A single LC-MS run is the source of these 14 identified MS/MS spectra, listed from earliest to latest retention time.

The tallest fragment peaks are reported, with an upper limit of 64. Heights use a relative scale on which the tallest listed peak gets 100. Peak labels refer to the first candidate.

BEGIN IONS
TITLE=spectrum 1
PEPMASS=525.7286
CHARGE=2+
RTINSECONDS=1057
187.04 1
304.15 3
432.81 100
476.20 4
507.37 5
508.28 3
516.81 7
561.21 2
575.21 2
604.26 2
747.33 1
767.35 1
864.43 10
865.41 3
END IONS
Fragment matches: b2 = 187.04, y2 = 304.15, y7²⁺ = 432.81, y4 = 476.20, p-H2O²⁺ = 516.81, b5 = 575.21, b7 = 747.33, y6 = 767.35, y7 = 864.43, y7+i = 865.41
Best candidate: GEPYQGDER (0.99)
Formula: C43H63N13O18; Explained intensity: 91%; Organism: Clostridioides difficile

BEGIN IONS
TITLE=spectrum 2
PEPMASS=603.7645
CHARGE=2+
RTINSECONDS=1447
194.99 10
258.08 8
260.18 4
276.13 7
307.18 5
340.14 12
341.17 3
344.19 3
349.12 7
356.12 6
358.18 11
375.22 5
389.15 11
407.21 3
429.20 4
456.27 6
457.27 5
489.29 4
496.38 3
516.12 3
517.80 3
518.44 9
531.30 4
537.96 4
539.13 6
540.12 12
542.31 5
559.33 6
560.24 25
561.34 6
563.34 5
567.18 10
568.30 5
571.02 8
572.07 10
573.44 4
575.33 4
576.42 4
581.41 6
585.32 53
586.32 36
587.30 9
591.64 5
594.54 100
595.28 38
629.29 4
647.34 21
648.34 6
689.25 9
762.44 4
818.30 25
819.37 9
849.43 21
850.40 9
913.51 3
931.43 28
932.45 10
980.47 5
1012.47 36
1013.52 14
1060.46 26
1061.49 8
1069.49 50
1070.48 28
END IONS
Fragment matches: b2 = 194.99, y2-H2O = 258.08, y2 = 276.13, b3-H2O = 340.14, b3 = 358.18, y3 = 389.15, y4 = 518.44, b5-H2O = 542.31, b5 = 560.24, b5+i = 561.34, p-H2O²⁺ = 594.54, y5-H2O = 629.29, y5 = 647.34, y5+i = 648.34, b6 = 689.25, y6 = 762.44, b7 = 818.30, b7+i = 819.37, y7 = 849.43, y7+i = 850.40, b8-H2O = 913.51, b8 = 931.43, b8+i = 932.45, y8 = 1012.47, y8+i = 1013.52, b9 = 1060.46, b9+i = 1061.49, y9 = 1069.49, y9+i = 1070.48
Best candidate: HGYSDEEIEK (0.99)
Formula: C51H75N13O21; Explained intensity: 63%; Organism: Clostridioides difficile

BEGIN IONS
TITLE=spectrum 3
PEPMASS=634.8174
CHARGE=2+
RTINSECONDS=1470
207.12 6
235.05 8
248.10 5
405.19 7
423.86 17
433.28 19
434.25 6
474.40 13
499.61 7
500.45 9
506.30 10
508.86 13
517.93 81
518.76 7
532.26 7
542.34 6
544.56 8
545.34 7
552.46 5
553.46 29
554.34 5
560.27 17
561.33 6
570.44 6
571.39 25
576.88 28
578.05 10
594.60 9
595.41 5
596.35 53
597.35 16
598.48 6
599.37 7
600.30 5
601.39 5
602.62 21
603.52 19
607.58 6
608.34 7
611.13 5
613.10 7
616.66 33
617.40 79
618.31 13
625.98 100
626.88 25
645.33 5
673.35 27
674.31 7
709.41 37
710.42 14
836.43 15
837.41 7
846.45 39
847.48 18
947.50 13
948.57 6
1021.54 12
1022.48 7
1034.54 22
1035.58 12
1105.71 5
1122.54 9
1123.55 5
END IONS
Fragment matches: a2 = 207.12, b2 = 235.05, y2 = 248.10, b4-H2O = 405.19, y7²⁺ = 423.86, y4 = 433.28, y4+i = 434.25, y8²⁺ = 474.40, y9-H2O²⁺ = 508.86, y9²⁺ = 517.93, a5 = 532.26, b5-H2O = 542.34, y10²⁺ = 553.46, b5 = 560.27, b5+i = 561.33, y5 = 596.35, y5+i = 597.35, p-H2O²⁺ = 625.98, a6 = 645.33, b6 = 673.35, b6+i = 674.31, y6 = 709.41, y6+i = 710.42, b7 = 836.43, b7+i = 837.41, y7 = 846.45, y7+i = 847.48, y8 = 947.50, y8+i = 948.57, b9 = 1021.54, b9+i = 1022.48, y9 = 1034.54, y9+i = 1035.58, b10 = 1122.54, b10+i = 1123.55
Best candidate: YASTHIYGQTK (0.99)
Formula: C57H85N15O18; Explained intensity: 63%; Organism: Clostridioides difficile

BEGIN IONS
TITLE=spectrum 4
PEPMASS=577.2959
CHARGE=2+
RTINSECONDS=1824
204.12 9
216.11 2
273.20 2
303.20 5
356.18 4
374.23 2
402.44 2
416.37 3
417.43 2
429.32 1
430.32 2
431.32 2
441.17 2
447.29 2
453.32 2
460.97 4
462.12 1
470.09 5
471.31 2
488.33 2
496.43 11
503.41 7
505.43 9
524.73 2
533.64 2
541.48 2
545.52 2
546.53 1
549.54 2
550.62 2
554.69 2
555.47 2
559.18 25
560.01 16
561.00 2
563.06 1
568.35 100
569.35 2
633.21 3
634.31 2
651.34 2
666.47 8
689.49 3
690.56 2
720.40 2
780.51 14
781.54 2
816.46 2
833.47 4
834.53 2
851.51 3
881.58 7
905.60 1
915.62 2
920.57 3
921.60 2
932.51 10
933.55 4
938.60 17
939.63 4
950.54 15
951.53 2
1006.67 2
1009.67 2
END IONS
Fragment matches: y2 = 204.12, y3 = 303.20, b5-H2O = 356.18, y4 = 416.37, y10-H2O²⁺ = 496.43, y5 = 503.41, y10²⁺ = 505.43, p-H2O²⁺ = 568.35, y6 = 666.47, y7 = 780.51, y7+i = 781.54, b9-H2O = 833.47, b9 = 851.51, y8 = 881.58, y9-H2O = 920.57, b10-H2O = 932.51, y9 = 938.60, y9+i = 939.63, b10 = 950.54, b10+i = 951.53
Best candidate: SGAGTNYSLVGK (0.99)
Formula: C49H80N14O18; Explained intensity: 65%; Organism: Clostridioides difficile

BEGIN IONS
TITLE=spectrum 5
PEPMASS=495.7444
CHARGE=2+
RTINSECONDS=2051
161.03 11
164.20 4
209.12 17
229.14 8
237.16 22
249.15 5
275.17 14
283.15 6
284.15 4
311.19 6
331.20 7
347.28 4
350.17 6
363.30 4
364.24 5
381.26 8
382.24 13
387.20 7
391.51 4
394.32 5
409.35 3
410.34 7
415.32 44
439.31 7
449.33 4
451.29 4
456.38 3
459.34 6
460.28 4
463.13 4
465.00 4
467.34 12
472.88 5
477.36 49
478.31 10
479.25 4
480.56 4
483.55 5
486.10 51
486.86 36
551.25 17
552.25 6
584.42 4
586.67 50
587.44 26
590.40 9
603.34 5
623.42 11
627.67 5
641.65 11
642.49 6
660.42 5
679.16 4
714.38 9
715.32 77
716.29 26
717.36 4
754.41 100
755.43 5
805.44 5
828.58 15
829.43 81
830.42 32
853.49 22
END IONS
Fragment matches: a2 = 209.12, b2 = 237.16, y3 = 331.20, b3-H2O = 350.17, y5 = 623.42, b5 = 660.42, y6 = 754.41, y6+i = 755.43, y7 = 853.49
Best candidate: HVMYEGVR (0.99)
Formula: C43H67N13O12S; Explained intensity: 20%; Organism: Clostridioides difficile

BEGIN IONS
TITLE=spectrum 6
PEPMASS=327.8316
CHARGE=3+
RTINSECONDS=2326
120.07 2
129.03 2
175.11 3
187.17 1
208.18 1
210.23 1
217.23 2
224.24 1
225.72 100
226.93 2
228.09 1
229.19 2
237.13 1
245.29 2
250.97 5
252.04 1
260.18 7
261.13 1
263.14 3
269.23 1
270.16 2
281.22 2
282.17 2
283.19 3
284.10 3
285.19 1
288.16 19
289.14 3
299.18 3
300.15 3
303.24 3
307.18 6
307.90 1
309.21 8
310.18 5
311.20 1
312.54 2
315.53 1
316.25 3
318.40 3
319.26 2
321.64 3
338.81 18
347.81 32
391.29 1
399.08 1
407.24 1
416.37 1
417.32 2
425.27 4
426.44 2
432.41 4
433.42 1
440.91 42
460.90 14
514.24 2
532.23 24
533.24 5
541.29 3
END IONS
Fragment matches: immonium F = 120.07, y1 = 175.11, y3²⁺ = 225.72, a2 = 260.18, y4²⁺ = 283.19, b2 = 288.16, y2 = 303.24, y5-H2O²⁺ = 338.81, y5²⁺ = 347.81, y6²⁺ = 440.91, b4 = 532.23, b4+i = 533.24
Best candidate: TWEDFKR (0.99)
Formula: C45H64N12O13; Explained intensity: 68%; Organism: Clostridioides difficile

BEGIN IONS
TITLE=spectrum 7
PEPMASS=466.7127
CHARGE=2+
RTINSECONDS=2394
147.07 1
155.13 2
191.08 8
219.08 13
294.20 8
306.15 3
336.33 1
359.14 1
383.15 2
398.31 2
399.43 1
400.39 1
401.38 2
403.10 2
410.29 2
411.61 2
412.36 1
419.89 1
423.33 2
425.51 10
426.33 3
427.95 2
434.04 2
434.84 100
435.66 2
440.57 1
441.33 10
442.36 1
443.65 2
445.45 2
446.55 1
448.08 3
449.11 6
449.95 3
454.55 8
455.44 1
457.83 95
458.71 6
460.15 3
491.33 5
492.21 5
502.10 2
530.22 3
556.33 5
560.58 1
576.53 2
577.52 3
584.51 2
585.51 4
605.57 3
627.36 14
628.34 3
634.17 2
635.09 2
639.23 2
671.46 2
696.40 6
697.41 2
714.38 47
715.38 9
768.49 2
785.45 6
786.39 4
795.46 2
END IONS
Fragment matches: a2 = 191.08, b2 = 219.08, y2 = 294.20, b3 = 306.15, y3 = 441.33, y3+i = 442.36, p-H2O²⁺ = 457.83, b5 = 492.21, y4 = 556.33, y5 = 627.36, y5+i = 628.34, b6 = 639.23, y6-H2O = 696.40, y6 = 714.38, y6+i = 715.38, y7 = 785.45, b7 = 786.39
Best candidate: M[Oxidation]ASADFFK (0.99)
Formula: C42H61N9O13S; Explained intensity: 53%; Organism: Clostridioides difficile

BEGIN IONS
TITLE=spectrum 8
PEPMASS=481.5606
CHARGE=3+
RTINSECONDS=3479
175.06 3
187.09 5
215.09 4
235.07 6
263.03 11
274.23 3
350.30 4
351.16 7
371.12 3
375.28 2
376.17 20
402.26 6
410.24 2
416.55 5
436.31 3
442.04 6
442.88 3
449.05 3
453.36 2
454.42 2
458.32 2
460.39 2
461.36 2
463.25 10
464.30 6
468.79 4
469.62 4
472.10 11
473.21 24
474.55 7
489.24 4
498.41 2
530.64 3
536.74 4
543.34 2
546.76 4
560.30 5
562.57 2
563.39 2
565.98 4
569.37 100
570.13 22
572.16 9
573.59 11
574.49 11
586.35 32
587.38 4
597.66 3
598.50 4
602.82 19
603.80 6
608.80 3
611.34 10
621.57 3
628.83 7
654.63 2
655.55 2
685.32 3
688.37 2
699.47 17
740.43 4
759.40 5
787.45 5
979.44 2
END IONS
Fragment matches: b2 = 187.09, y3 = 351.16, b4 = 371.12, y7²⁺ = 436.31, b5 = 458.32, y9²⁺ = 536.74, b6 or y10²⁺ = 572.16, y5 = 611.34, y11²⁺ = 628.83, y6 = 740.43, b9 = 979.44
Best candidate: ADIASNMEFLGM[Oxidation]K (0.90)
Formula: C61H99N15O21S2; Explained intensity: 11%; Organism: Clostridioides difficile

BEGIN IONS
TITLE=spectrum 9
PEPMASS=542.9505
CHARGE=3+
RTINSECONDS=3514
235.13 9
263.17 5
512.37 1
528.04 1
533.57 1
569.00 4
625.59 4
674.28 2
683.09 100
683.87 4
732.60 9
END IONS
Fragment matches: a2 = 235.13, b2 = 263.17, y9²⁺ = 569.00, y10²⁺ = 625.59, y11²⁺ = 683.09, y12²⁺ = 732.60
Best candidate: YVDLLNNKDYLEK (0.90)
Formula: C74H115N17O24; Explained intensity: 92%; Organism: Clostridioides difficile

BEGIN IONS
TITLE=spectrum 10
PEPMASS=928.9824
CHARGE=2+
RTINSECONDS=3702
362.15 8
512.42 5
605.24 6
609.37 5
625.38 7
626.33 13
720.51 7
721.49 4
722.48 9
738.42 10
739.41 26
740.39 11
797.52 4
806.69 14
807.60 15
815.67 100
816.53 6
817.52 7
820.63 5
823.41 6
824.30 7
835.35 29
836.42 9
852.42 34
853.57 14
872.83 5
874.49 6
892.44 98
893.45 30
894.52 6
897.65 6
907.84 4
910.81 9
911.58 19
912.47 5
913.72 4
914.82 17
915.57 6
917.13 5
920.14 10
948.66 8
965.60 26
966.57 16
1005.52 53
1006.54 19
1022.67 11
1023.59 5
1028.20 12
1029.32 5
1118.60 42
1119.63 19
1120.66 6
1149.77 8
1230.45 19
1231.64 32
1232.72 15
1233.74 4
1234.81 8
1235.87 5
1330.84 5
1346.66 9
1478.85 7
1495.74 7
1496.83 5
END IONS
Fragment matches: y3 = 362.15, y6 = 605.24, b6-NH3 = 609.37, b6 = 626.33, y7 = 720.51, b7-NH3 = 722.48, b7 = 739.41, b7+i = 740.39, y16²⁺ = 815.67, y8-H2O = 817.52, y8 = 835.35, y8+i = 836.42, b8 = 852.42, b8+i = 853.57, y9-H2O = 874.49, y9 = 892.44, y9+i = 893.45, p-H2O²⁺ = 920.14, b9-NH3 = 948.66, b9 = 965.60, b9+i = 966.57, y10 = 1005.52, y10+i = 1006.54, b10 = 1022.67, b10+i = 1023.59, y11 = 1118.60, y12 = 1231.64, y12+i = 1232.72, y13 = 1330.84, b15-NH3 = 1478.85, b15 = 1495.74, b15+i = 1496.83
Best candidate: LNPSDVIIIGDDGSVSQK (0.99)
Formula: C79H133N21O30; Explained intensity: 72%; Organism: Clostridioides difficile

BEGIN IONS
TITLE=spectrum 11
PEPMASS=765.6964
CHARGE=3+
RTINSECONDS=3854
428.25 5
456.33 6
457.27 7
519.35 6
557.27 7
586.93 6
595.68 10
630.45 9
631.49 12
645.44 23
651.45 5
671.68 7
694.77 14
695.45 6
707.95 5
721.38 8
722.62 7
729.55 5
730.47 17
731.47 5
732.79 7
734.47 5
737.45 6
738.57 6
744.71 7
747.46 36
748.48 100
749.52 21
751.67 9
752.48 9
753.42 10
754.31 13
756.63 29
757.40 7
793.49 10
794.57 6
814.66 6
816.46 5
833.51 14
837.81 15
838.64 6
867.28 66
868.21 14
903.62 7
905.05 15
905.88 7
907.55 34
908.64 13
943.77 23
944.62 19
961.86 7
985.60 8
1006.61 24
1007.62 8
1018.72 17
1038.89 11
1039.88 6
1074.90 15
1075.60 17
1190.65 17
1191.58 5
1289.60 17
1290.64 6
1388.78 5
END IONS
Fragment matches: b4 = 456.33, b5 = 557.27, b11-H2O²⁺ = 586.93, b11²⁺ = 595.68, y5 = 630.45, b12²⁺ = 645.44, b13²⁺ = 694.77, y6 = 793.49, y6+i = 794.57, b8 = 816.46, b15²⁺ = 833.51, y7 = 907.55, y7+i = 908.64, y8 = 1006.61, y8+i = 1007.62, b18²⁺ = 1018.72, b19²⁺ = 1074.90, b10 = 1075.60, b11 = 1190.65, b11+i = 1191.58, b12 = 1289.60, b12+i = 1290.64, b13 = 1388.78
Best candidate: [Gln->pyro-Glu]-QKSETSGDQMDVVNYQELLK (0.99)
Formula: C97H155N25O37S; Explained intensity: 34%; Organism: Clostridioides difficile

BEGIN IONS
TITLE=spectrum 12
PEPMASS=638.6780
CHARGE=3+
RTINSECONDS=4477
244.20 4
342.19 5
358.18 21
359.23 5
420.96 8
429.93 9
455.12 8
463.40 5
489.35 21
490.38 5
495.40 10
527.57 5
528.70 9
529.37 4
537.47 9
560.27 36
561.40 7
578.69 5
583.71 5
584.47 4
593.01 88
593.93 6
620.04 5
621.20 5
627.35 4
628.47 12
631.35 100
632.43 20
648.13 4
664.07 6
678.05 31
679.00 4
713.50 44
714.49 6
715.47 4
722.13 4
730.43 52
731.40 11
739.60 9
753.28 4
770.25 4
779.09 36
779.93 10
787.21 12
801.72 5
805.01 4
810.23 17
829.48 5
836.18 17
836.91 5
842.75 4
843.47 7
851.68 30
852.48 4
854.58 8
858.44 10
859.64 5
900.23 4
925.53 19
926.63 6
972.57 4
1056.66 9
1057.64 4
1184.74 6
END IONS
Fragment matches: y2 = 244.20, b3 = 342.19, y3 = 358.18, y3+i = 359.23, y8²⁺ = 429.93, b9²⁺ = 463.40, y4 = 489.35, y4+i = 490.38, y9²⁺ = 495.40, b10²⁺ = 528.70, y5 = 560.27, y5+i = 561.40, b11²⁺ = 593.01, y6 = 631.35, y6+i = 632.43, b13²⁺ = 678.05, b14²⁺ = 713.50, y7 = 730.43, y7+i = 731.40, b15²⁺ = 779.09, y15²⁺ = 787.21, b16²⁺ = 836.18, y16²⁺ = 851.68, b8 = 854.58, y8 = 858.44, b9 = 925.53, b9+i = 926.63, b10 = 1056.66, b10+i = 1057.64, b11 = 1184.74
Best candidate: VLELGKDVAMQVAAMNPK (0.99)
Formula: C83H144N22O25S2; Explained intensity: 76%; Organism: Clostridioides difficile

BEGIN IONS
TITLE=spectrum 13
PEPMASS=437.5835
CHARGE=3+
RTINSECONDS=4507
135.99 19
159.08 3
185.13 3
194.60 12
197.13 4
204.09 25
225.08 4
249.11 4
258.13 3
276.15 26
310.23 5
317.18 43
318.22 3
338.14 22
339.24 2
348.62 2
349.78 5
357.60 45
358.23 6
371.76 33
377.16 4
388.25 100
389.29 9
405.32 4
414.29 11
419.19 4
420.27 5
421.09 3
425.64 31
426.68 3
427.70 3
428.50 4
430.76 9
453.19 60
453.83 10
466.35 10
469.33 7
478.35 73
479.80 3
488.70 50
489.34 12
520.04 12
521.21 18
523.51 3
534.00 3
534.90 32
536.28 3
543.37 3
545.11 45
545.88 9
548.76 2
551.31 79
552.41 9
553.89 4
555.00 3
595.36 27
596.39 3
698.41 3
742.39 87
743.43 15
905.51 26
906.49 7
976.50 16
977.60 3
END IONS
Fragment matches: immonium Y = 135.99, y3²⁺ = 159.08, y4²⁺ = 194.60, y2 = 204.09, b2-H2O = 225.08, y5²⁺ = 276.15, y3 = 317.18, b3-H2O = 338.14, y6²⁺ = 349.78, b6-H2O²⁺ = 371.76, y4 = 388.25, y4+i = 389.29, y7²⁺ = 414.29, b7-H2O²⁺ = 453.19, b4-H2O = 466.35, y8²⁺ = 478.35, b8-H2O²⁺ = 488.70, y9²⁺ = 534.90, y5 = 551.31, y5+i = 552.41, b5-H2O = 595.36, b5-H2O+i = 596.39, y6 = 698.41, b7-H2O = 905.51, b7-H2O+i = 906.49, b8-H2O = 976.50, b8-H2O+i = 977.60
Best candidate: ELLKEFYALGK (0.99)
Formula: C63H99N13O17; Explained intensity: 65%; Organism: Clostridioides difficile

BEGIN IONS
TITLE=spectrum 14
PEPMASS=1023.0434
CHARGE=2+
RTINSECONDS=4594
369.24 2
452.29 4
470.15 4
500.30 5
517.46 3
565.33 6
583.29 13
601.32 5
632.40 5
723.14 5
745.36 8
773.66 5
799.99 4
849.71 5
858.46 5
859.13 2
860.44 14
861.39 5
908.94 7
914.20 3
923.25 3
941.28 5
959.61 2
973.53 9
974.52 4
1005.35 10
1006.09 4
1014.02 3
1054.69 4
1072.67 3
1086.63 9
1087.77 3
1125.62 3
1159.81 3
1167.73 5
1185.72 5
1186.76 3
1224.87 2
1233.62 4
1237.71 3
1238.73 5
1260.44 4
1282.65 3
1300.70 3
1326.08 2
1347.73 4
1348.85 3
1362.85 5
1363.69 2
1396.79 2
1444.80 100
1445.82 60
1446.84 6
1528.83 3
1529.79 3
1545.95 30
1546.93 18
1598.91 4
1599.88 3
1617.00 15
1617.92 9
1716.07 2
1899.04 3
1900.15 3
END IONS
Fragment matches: y4 = 517.46, b6-H2O = 583.29, b6 = 601.32, y5 = 632.40, y12²⁺ = 723.14, y6 = 745.36, y13²⁺ = 773.66, y15²⁺ = 858.46, y7 = 860.44, y7+i = 861.39, y16²⁺ = 923.25, b9 = 959.61, y8 = 973.53, y8+i = 974.52, p-H2O²⁺ = 1014.02, b10-H2O = 1054.69, b10 = 1072.67, y9 = 1086.63, y9+i = 1087.77, b11-H2O = 1167.73, b11 = 1185.72, b11+i = 1186.76, y10 = 1233.62, b12-H2O = 1282.65, b12 = 1300.70, y11 = 1347.73, y11+i = 1348.85, b13-NH3 = 1396.79, y12 = 1444.80, y12+i = 1445.82, y13 = 1545.95, y13+i = 1546.93, y14-H2O = 1598.91, y14 = 1617.00, y14+i = 1617.92, y15 = 1716.07, b17 = 1899.04, b17+i = 1900.15
Best candidate: ISEVATPNFLLDLDQLEK (0.99)
Formula: C92H149N21O31; Explained intensity: 78%; Organism: Clostridioides difficile

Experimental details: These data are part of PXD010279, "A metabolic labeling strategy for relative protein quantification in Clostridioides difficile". The origin of the sample is Clostridioides difficile 630. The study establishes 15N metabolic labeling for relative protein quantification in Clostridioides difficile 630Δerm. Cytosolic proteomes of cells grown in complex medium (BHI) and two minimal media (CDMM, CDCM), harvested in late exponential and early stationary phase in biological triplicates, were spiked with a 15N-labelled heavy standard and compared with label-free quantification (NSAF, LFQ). The sample: strain: 630Δerm; material: cells; extract: cytosolic protein fraction; medium: brain heart infusion (BHI) complex medium; time: late exponential phase; internal standard: 15N-labelled cells grown on 15N-CDCM. For digestion, trypsin was used. The spectra come from LTQ Orbitrap Velos, and fragmentation was by CID. MS2 resolution: low (0.5 m/z tolerance).